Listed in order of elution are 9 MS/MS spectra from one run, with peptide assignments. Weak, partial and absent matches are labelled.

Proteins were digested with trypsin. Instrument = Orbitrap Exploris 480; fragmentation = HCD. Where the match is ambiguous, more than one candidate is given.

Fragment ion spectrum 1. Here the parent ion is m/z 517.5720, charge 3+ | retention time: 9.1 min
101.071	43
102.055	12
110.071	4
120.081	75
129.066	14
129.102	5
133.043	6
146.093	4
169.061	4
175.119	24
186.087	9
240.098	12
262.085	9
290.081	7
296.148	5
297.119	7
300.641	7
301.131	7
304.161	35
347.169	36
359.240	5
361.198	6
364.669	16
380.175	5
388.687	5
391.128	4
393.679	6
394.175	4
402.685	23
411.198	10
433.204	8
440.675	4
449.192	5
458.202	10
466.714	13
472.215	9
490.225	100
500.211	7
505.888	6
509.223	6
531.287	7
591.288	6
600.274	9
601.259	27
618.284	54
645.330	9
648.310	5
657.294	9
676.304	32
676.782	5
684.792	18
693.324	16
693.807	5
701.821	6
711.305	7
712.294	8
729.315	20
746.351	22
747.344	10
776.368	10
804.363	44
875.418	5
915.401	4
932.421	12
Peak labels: no assignments
Possible sequences: unassigned

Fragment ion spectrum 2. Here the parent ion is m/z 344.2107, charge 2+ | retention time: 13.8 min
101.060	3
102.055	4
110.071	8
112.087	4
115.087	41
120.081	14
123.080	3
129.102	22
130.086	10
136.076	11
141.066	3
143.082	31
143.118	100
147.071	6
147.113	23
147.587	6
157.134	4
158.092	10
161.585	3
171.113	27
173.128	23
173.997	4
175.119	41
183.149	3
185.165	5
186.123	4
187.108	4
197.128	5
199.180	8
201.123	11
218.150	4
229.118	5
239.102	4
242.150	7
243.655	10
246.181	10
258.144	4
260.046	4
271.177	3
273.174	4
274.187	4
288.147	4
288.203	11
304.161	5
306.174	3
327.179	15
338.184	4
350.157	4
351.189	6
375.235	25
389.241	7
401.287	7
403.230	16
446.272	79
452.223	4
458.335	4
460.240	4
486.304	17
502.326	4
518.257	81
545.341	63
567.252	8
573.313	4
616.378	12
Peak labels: no assignments
Possible sequences: no confident match

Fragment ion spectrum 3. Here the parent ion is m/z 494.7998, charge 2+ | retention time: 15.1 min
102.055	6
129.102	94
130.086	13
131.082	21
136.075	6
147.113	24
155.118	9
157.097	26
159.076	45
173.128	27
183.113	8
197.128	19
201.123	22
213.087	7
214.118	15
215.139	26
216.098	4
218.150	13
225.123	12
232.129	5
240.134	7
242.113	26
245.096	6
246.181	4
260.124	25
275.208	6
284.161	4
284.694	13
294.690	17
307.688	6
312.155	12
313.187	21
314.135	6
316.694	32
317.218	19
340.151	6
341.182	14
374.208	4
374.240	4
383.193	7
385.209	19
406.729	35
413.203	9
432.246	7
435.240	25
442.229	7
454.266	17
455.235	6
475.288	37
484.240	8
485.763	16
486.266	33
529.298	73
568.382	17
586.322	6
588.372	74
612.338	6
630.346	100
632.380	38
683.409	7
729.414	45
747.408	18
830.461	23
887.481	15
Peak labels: no assignments
Possible sequences: unassigned

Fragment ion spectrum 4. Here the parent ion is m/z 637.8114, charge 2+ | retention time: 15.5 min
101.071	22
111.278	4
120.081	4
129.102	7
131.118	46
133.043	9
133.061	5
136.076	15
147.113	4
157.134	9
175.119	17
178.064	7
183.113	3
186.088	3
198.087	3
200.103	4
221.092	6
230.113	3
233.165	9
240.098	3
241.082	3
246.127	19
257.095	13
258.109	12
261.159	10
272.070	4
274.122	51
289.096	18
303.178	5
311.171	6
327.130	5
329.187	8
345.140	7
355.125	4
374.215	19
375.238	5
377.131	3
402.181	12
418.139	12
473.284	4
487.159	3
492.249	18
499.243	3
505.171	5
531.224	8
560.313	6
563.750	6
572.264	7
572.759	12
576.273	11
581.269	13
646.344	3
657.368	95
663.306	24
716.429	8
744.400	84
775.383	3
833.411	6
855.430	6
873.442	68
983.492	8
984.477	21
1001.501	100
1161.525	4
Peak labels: no assignments
Possible sequences: no peptide assigned

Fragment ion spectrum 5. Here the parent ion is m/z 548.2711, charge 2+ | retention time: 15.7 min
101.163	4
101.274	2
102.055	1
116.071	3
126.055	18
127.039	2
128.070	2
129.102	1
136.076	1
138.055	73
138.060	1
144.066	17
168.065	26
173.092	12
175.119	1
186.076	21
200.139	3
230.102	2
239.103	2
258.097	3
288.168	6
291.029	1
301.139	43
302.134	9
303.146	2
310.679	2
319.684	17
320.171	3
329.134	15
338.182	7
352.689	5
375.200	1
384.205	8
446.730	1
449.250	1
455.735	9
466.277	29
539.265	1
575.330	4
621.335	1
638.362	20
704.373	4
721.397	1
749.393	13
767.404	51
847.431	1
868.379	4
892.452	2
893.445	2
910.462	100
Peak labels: no assignments
Possible sequences: not identified

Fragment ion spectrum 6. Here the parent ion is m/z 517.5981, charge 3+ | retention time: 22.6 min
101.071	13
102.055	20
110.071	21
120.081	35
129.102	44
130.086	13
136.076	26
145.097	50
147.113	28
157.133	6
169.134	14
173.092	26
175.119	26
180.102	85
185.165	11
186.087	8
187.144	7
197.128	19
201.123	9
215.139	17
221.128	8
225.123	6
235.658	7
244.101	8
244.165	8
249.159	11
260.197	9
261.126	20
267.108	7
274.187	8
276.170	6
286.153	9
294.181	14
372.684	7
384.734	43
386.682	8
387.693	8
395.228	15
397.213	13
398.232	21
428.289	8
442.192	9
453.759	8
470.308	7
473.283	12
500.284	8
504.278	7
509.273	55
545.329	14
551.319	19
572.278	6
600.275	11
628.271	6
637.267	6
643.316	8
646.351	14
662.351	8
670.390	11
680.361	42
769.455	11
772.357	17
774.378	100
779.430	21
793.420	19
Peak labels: no assignments
Possible sequences: unknown

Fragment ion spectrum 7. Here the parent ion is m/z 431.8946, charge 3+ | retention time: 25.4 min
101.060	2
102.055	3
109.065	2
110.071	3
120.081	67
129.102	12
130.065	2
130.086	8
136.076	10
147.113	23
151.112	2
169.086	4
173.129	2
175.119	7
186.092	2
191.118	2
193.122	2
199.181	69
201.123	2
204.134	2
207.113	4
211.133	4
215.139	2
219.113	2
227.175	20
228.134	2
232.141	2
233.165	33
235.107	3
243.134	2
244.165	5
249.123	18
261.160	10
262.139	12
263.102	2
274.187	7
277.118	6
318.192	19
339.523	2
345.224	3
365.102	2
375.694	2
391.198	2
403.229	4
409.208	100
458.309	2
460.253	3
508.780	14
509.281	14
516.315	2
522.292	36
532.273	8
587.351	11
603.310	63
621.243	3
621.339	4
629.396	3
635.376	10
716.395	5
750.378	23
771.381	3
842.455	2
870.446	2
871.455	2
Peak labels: no assignments
Possible sequences: no reliable match

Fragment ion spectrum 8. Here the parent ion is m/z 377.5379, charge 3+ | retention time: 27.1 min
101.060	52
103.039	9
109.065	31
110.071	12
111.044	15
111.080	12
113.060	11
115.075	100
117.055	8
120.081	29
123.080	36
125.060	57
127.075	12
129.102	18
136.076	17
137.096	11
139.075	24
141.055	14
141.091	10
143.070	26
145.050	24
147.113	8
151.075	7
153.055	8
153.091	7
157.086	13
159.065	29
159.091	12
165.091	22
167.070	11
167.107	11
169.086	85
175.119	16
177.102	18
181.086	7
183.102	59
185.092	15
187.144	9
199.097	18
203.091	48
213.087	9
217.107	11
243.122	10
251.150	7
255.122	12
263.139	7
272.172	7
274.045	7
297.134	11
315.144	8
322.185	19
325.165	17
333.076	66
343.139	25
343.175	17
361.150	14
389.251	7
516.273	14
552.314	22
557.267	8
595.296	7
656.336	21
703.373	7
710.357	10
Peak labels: no assignments
Possible sequences: none found

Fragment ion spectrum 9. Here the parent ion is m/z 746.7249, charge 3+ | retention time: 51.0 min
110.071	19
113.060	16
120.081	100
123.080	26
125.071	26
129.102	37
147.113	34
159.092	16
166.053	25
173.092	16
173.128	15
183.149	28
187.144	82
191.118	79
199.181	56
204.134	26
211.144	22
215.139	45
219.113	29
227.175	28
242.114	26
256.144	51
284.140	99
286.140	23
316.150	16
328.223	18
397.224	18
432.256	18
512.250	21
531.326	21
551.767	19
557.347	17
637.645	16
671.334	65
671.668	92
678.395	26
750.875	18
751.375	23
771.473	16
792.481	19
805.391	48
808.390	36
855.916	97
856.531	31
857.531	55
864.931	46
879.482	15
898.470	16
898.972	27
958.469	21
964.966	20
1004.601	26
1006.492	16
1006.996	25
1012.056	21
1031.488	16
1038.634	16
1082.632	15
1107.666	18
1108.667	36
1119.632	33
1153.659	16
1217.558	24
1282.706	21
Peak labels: no assignments
Possible sequences: no reliable match